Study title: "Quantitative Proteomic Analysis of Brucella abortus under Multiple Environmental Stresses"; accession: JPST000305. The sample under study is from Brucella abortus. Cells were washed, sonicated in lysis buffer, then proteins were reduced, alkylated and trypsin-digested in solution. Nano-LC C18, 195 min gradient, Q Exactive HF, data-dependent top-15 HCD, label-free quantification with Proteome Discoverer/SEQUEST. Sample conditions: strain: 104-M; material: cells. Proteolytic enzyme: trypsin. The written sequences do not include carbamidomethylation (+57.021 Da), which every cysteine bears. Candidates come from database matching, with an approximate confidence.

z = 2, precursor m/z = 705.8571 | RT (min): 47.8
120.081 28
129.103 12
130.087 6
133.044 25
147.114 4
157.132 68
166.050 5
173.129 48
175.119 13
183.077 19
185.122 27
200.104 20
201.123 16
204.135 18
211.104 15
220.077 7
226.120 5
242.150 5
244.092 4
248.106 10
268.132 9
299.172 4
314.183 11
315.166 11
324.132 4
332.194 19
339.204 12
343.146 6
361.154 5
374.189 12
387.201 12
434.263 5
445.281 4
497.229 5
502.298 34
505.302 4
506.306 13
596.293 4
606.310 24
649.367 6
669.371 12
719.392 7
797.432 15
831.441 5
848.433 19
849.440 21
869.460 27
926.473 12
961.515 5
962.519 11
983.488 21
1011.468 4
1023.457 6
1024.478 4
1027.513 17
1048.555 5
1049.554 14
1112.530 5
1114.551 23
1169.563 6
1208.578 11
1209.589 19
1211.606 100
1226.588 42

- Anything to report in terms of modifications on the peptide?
  No modifications to list.

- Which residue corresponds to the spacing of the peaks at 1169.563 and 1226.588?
  The match is glycine (G): gap 57.025, residue mass 57.021.

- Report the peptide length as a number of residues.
  It has 14 residues.

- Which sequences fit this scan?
  1) ALGGENYGFGLQGK - very high

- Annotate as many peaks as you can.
  120.081 (imm F); 129.103 (y1-H2O+); 130.087 (y1-NH3+); 147.114 (y1+); 157.132 (a2+); 204.135 (y2+); 242.150 (b3+); 244.092 (int(GGE)); 299.172 (b4+); 314.183 (y3-H2O+); 315.166 (y3-NH3+); 332.194 (y3+); 445.281 (y4+); 502.298 (y5+); 649.367 (y6+); 869.460 (y8+); 983.488 (y9+); 1112.530 (y10+); 1169.563 (y11+); 1208.578 (y12-H2O+); 1226.588 (y12+)

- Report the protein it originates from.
  Putative binding protein BruAb2_0484 (BruAb2_0484, Q578M8), residues 174 to 187.

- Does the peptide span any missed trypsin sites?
  Count: 0.